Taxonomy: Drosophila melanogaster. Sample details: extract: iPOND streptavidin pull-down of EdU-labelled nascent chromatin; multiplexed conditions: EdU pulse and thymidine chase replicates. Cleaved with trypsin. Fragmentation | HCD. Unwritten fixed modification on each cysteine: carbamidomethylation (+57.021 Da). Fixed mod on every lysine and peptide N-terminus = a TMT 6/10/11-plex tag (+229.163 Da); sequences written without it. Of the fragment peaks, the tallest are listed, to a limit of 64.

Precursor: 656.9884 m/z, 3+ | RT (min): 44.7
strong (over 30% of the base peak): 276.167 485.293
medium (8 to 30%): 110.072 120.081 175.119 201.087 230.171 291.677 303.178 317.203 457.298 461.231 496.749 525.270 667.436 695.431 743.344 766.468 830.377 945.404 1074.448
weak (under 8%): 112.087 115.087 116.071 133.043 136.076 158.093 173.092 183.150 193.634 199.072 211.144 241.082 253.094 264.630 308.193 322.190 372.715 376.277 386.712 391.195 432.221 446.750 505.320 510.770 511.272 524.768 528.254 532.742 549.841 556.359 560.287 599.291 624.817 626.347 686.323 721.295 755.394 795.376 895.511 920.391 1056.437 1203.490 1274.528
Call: SPAPIAEEDSGSAHDTR
Reliability: 99%
Molecular formula: C78[13C]4H130N23[15N]O32
Mass error: +2.3 ppm
Measured neutral mass: 1967.943 Da
Order not fixed by the main ion series: P2-A3, P4-I5
Interpreted peaks:
485.293: b3
276.167: y2
695.431: b5
175.119: y1
830.377: y8
110.072: imm(H)
230.171: tag ion
667.436: a5
945.404: y9
766.468: b6
457.298: a3
317.203: b1
743.344: y7
1074.448: y10
201.087: internal AE
183.150: internal PI-28
528.254: y4
1274.528: y12
158.093: y1-17
1203.490: y11
173.092: internal AE-28
253.094: internal HD
599.291: y5
391.195: y3
895.511: b7
211.144: internal PI
1056.437: y10-18
686.323: y6
264.630: y4(2+)
112.087: imm(R-17)